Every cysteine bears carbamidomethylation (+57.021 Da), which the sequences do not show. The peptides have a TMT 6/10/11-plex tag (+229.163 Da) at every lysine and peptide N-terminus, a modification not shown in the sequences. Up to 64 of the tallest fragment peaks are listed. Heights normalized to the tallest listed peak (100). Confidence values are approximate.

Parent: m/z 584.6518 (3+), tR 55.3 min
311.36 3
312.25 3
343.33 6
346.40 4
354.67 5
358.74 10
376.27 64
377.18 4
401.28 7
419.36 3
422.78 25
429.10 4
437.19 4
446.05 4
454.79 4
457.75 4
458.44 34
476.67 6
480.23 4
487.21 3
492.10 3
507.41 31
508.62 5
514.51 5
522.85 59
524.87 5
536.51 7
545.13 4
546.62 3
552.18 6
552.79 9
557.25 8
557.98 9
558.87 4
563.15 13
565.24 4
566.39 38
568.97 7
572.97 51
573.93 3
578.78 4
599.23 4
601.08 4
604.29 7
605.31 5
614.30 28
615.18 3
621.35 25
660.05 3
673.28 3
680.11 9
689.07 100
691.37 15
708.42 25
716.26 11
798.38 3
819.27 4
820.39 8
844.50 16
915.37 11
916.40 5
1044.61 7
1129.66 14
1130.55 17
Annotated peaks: 376.27 (y1); 507.41 (y2); 621.35 (y3); 708.42 (y4); 354.67 (y4++); 419.36 (y5++); 454.79 (y6++); 343.33 (b1); 358.74 (b4++); 844.50 (b5); 422.78 (b5++); 915.37 (b6); 458.44 (b6++); 1044.61 (b7); 522.85 (b7++); 566.39 (b8++); 689.07 (b10++); 604.29 (y3-NH3); 691.37 (y4-NH3); 820.39 (y5-NH3); 614.30 (b9-H2O++); 680.11 (b10-H2O++); 377.18 (y1 M+1); 916.40 (b6 M+1)
Likeliest peptide: LPFEQAESNMK 99%
Mods: only the fixed ones
Monoisotopic mass: 1750.9330 Da
Matched intensity: 67%
Bond coverage: 8 of 10

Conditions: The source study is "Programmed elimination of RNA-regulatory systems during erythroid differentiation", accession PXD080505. The study covers Homo sapiens and Mus musculus. Conditions of this sample: material: sorted blood reticulocytes; method: TMT multiplexed, SPS-MS3 with FAIMS; fraction: BPRP fraction 08. The enzyme used for digestion was trypsin. Method used for fragmentation: CID. The fragment scans are low resolution (about ±0.5 m/z).